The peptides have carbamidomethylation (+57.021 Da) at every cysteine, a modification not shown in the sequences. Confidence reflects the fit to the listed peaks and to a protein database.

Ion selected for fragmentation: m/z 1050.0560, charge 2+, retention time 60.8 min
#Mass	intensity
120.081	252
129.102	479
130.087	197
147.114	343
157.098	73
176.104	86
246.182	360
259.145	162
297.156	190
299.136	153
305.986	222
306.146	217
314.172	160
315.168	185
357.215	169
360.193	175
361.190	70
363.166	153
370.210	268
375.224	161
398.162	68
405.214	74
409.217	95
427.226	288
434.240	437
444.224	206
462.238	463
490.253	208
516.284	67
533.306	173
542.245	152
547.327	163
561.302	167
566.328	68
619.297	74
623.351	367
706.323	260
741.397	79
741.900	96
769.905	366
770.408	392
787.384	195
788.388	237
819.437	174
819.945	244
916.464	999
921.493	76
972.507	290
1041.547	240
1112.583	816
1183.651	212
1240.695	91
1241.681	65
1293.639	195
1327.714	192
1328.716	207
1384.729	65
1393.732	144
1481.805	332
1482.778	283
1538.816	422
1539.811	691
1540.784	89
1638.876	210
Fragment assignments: [(147.114, "y1"), (246.182, "y2"), (375.224, "y3"), (490.253, "y4"), (619.297, "y5"), (706.323, "y6"), (916.464, "y8"), (1112.583, "y10"), (1240.695, "y11"), (1327.714, "y12"), (1384.729, "y13"), (1481.805, "y14"), (741.397, "y14^2+"), (1538.816, "y15"), (769.905, "y15^2+"), (819.437, "y16^2+"), (921.493, "y18^2+"), (157.098, "b2"), (315.168, "b4"), (462.238, "b5"), (561.302, "b6"), (1183.651, "b13"), (130.087, "y1-17"), (357.215, "y3-18"), (297.156, "b4-18"), (444.224, "b5-18"), (129.102, "a2"), (434.240, "a5"), (533.306, "a6"), (1041.547, "p-17^2+"), (299.136, "int(GPGS)"), (306.146, "int(TGF)"), (361.190, "int(GFVG)"), (370.210, "int(PGSK)"), (405.214, "int(VTGF)"), (542.245, "int(PLSED)"), (566.328, "int(PGSKPV)"), (120.081, "immonium F"), (741.900, "y14^2+ isotope"), (770.408, "y15^2+ isotope"), (819.945, "y16^2+ isotope"), (1328.716, "y12 isotope"), (1539.811, "y15 isotope")]
Proposed peptide: GVTGFVGPGSKPVPLSEDEVK
Certainty: 0.99
Other possibilities: none found
Molecular formula: C94H151N23O31
Calculated monoisotopic mass: 2098.0946 Da
Precursor mass error: +1.3 ppm
Backbone bonds with an ion: 17 of 20
Neutral mass: 2098.097 Da
Residues whose order the peaks leave open: G1-V2, P12-V13, P14-L15

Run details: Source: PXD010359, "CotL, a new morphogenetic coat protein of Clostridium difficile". Sample species: Clostridioides difficile 630. Sample details: strain: 630; material: spores; extract: total spore proteins, urea 8 M. The protease used was trypsin. Recorded with HCD fragmentation (instrument: Q Exactive HF).